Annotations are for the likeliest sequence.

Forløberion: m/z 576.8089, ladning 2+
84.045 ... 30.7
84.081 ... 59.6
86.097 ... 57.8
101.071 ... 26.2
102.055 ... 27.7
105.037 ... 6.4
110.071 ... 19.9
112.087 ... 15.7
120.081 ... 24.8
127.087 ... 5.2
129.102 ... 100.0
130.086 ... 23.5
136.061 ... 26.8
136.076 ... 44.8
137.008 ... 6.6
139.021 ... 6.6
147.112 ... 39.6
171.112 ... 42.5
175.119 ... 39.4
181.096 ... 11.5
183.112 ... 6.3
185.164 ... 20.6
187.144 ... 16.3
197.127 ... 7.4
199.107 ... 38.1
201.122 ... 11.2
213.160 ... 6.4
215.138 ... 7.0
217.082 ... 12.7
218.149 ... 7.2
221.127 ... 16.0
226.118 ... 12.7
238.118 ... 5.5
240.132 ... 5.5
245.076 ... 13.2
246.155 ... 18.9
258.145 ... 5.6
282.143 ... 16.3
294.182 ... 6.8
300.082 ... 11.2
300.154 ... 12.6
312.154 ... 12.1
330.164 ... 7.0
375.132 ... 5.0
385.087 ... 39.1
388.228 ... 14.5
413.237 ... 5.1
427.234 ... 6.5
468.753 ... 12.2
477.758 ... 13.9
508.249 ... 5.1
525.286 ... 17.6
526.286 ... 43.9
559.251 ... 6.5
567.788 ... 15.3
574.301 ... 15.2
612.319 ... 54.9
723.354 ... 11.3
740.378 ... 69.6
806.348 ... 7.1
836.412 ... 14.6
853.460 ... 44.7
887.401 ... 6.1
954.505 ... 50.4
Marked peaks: 175.119 -> y(1) +R, 388.228 -> y(3) +NV, 525.286 -> y(4) +H, 612.319 -> y(5) +S, 740.378 -> y(6) +Q, 853.460 -> y(7) +L, 427.234 -> y(7)++, 954.505 -> y(8) +T, 477.758 -> y(8)++, 526.286 -> y(9)++ +P, 199.107 -> b(2) +TP, 300.154 -> b(3) +T, 413.237 -> b(4) +L, 723.354 -> y(6)-NH3, 468.753 -> y(8)-H2O++, 181.096 -> b(2)-H2O, 282.143 -> b(3)-H2O, 171.112 -> a(2), 187.144 -> internal TL-CO, 197.127 -> internal TL-H2O, 215.138 -> internal TL, 84.045 -> Imm-Q-NH3, 86.097 -> Imm-L/I, 101.071 -> Imm-Q, 110.071 -> Imm-H, 112.087 -> Imm-R-NH3
Proposed peptide: TPTLQSHNVR, confident
Chemical formula: C48H81N17O16
Calculated mass: 1151.6047 Da
Precursor error: -1.3 ppm
Matched intensity: 51%
Backbone bonds with an ion: 8 of 9
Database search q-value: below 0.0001
Protein match: ATP synthase complex subunit 8 (ATP8, Q6IYH4)
Organism: Macaca mulatta
Order not shown by the fragments: N8-V9

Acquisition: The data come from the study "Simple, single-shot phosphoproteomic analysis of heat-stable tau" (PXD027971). Species listed for the study: Macaca mulatta and Rattus norvegicus. Conditions of this sample: material: dorsolateral prefrontal cortex; time: 28.6 years of age; age group: aged; extract: heat-stable fraction, total lysate (unenriched). Proteins were digested with trypsin. These spectra were measured on Q Exactive.